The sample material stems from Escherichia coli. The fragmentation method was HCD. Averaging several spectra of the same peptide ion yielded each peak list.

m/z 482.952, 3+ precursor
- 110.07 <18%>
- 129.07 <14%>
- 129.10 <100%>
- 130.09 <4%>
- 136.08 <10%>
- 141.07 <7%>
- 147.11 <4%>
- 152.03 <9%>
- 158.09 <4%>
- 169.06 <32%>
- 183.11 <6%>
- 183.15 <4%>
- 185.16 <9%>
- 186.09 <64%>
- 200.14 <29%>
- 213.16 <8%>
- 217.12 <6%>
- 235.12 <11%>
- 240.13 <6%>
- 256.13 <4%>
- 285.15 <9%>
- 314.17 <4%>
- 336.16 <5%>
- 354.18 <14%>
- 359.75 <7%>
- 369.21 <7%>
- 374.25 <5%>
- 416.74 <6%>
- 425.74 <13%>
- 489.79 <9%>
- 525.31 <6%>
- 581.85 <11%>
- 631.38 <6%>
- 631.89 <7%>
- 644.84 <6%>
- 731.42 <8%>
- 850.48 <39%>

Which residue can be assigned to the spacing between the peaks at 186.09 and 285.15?
Between the peaks lies a gap of 99.06, matching valine (V), for which the residue mass is 99.07.

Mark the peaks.
129.07 = y2++, 354.18 = y3+, 850.48 = y8+, 425.74 = y8++, 489.79 = y9++, 525.31 = y10++, 581.85 = y11++, 631.38 = y12++, 186.09 = b2+, 285.15 = b3+, 336.16 = y3-H2O+, 416.74 = y8-H2O++, 169.06 = b2-NH3+, 158.09 = a2+, 185.16 = internal-VL-CO, 200.14 = internal-AK, 213.16 = internal-VL, 235.12 = internal-PH, 256.13 = internal-PGT, 369.21 = internal-PGTI, 110.07 = imm(H), 631.89 = y12++ iso1

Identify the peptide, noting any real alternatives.
1. GQVLAKPGTIKPHT: 0.99

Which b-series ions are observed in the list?
b2 and b3.

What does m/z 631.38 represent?
m/z 631.38 is identified as y12++, representing the last 12 residues (VLAKPGTIKPHT), charge 2+.